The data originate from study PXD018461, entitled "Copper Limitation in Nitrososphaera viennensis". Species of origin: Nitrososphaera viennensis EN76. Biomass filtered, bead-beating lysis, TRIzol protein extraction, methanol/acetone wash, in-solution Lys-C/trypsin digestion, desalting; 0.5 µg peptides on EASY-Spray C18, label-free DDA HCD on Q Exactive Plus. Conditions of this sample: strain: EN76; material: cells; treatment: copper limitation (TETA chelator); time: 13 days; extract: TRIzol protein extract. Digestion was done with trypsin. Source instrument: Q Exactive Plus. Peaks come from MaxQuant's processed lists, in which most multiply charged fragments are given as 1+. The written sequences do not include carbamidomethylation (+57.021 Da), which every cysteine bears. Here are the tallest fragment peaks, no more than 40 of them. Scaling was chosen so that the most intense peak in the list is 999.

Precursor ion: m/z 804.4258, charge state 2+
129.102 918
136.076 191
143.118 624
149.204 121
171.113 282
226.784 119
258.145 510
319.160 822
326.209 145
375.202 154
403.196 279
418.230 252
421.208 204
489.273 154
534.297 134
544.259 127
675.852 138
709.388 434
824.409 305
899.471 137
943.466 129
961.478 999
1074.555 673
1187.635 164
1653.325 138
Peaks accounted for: y8 at 961.48 | y1-H2O at 129.10 | y3 at 319.16 | y9 at 1074.56 | a2 at 143.12 | b3 at 258.15 | y6 at 709.39 | y7 at 824.41 | b2 at 171.11 | b4-H2O at 403.20 | y4 at 418.23 | b4 at 421.21 | imm. Y at 136.08 | y10 at 1187.64 | y11^2 at 675.85 | b8 at 899.47 | b5 at 534.30 | y8-H2O at 943.47
Ranked matches:
1) GISYLLHDYKVGDK - confident
Mods: none | Chemical formula: C74H114N18O22 | Monoisotopic mass: 1606.8355 Da | Bond coverage: 9 of 13 | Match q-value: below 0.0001 | Protein: Large ribosomal subunit protein eL21 (rpl21e, A0A060HKS5) | Protein positions: 23-36 | Order not shown by the fragments: G1-I2, Y9-K10, G12-K14